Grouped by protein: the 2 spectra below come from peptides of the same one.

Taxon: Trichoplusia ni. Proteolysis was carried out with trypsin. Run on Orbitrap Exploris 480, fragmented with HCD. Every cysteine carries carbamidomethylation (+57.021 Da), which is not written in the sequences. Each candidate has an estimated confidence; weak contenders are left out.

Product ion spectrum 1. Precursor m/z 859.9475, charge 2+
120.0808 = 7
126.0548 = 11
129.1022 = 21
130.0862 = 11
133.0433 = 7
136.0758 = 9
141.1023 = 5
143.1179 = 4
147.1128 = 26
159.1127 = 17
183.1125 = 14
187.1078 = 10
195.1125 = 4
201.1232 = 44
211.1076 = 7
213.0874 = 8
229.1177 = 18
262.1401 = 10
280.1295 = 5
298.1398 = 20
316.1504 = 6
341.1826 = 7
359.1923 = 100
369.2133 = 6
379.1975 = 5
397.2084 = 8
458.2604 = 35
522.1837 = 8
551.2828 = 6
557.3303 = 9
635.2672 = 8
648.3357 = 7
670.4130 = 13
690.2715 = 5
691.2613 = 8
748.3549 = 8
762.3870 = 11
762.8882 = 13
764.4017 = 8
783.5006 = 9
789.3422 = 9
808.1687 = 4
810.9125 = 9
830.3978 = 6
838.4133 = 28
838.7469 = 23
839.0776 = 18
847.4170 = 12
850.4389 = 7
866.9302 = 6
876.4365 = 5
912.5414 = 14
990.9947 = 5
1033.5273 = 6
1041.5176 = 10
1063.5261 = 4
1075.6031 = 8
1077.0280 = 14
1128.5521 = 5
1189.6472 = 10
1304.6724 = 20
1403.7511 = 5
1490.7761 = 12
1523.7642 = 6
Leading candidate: EVSVDNYEILVVPDK
Reliability: 0.99
Peak annotations: y3 359.1923 | a2 201.1232 | y4 458.2604 | y1 147.1128 | y1-H2O 129.1022 | y11 1304.6724 | b3-H2O 298.1398 | b2 229.1177 | internal-VS-CO 159.1127 | y8 912.5414 | y6 670.4130 | y13 1490.7761 | y1-NH3 130.0862 | internal-VS 187.1078 | y10 1189.6472 | y2 262.1401 | b7-H2O 789.3422 | y5 557.3303 | y7 783.5006 | imm(Y) 136.0758 | b4-H2O 397.2084 | internal-DNYE 522.1837 | y9 1075.6031 | internal-PD 213.0874 | y3-H2O 341.1826 | b2-H2O 211.1076 | b3 316.1504 | y12 1403.7511

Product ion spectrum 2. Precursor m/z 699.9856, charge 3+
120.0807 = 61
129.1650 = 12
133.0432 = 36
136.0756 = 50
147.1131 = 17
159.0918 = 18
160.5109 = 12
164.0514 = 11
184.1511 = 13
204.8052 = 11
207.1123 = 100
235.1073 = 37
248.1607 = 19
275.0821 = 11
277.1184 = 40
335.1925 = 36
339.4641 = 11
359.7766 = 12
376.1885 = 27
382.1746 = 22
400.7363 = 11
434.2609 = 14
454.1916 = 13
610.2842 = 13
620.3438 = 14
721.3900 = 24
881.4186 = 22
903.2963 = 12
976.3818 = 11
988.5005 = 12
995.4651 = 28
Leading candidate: SFFEVLCGYNCTWVSTK
Reliability: 0.99
Peak annotations: a2 207.1123 | imm(F) 120.0807 | imm(Y) 136.0756 | internal-FE 277.1184 | b2 235.1073 | imm(C(cam)) 133.0432 | y3 335.1925 | y8 995.4651 | internal-FEV 376.1885 | y6 721.3900 | b3 382.1746 | y7 881.4186 | y2 248.1607 | y3-H2O++ 159.0918 | y1 147.1131 | y4 434.2609 | y5 620.3438 | b5 610.2842 | internal-NC 275.0821

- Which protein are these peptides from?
  Uncharacterized protein LOC113496988 (LOC113496988, A0A7E5VVB0).

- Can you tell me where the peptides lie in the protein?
  SFFEVLCGYNCTWVSTK (215-231), EVSVDNYEILVVPDK (284-298).

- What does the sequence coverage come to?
  32 of 344 residues covered (9%).